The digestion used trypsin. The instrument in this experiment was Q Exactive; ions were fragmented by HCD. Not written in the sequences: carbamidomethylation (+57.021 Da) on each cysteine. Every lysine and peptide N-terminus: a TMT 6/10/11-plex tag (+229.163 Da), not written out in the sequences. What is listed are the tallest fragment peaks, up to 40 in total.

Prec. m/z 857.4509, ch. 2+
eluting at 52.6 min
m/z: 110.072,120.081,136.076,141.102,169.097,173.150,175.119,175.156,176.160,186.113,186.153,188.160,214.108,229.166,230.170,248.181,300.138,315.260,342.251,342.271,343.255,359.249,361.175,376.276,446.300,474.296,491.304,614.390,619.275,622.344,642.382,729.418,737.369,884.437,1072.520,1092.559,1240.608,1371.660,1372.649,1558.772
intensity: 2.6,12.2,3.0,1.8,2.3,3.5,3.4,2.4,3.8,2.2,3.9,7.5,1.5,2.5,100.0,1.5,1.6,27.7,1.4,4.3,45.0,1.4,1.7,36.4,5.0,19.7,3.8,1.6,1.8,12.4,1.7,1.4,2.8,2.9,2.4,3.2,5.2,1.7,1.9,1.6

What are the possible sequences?
* IMPASTFDMDK	very strong

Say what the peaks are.
376.276 (y1), 491.304 (y2), 622.344 (y3), 737.369 (y4), 884.437 (y5), 1072.520 (y7), 1240.608 (y9), 1371.660 (y10), 343.255 (b1), 474.296 (b2), 642.382 (b4), 729.418 (b5), 1092.559 (b8), 359.249 (y1-NH3), 315.260 (a1), 446.300 (a2), 614.390 (a4), 141.102 (internal-PA-CO), 169.097 (internal-PA), 300.138 (internal-MPA), 619.275 (internal-PASTFD), 120.081 (imm(F)), 230.170 (tag ion)

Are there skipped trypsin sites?
No missed sites.